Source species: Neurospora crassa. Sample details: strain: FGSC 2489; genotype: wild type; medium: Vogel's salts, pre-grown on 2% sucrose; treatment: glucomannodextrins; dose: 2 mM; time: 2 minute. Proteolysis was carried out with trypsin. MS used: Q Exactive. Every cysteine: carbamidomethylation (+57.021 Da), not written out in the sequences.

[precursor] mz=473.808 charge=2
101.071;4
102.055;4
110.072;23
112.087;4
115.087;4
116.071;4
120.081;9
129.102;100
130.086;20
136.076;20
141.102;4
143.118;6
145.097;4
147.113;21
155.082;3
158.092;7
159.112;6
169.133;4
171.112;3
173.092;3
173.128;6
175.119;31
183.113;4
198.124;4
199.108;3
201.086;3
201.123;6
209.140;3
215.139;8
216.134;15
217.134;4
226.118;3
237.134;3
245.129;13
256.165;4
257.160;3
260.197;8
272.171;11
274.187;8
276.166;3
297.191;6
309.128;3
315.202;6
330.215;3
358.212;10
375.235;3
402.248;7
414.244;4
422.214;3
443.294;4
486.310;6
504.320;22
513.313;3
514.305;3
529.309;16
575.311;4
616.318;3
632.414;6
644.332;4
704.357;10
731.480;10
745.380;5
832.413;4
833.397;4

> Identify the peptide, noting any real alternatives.
- SKVKPFIK (secure)

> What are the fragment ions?
| m/z | ion |
|---|---|
| 147.113 | y1 +K |
| 260.197 | y2 +I |
| 504.320 | y4 +PF |
| 632.414 | y5 +K |
| 731.480 | y6 +V |
| 216.134 | b2 +SK |
| 315.202 | b3 +V |
| 443.294 | b4 +K |
| 129.102 | y1-H2O |
| 130.086 | y1-NH3 |
| 486.310 | y4-H2O |
| 198.124 | b2-H2O |
| 199.108 | b2-NH3 |
| 297.191 | b3-H2O |
| 358.212 | internal PFI |
| 120.081 | imm. F |

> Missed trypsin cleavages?
The number of missed sites is 1: after K2.

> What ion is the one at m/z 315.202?
m/z 315.202 is due to b3, that is, the first 3 residues (SKV), charge 1+.

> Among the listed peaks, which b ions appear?
b2, b3 and b4.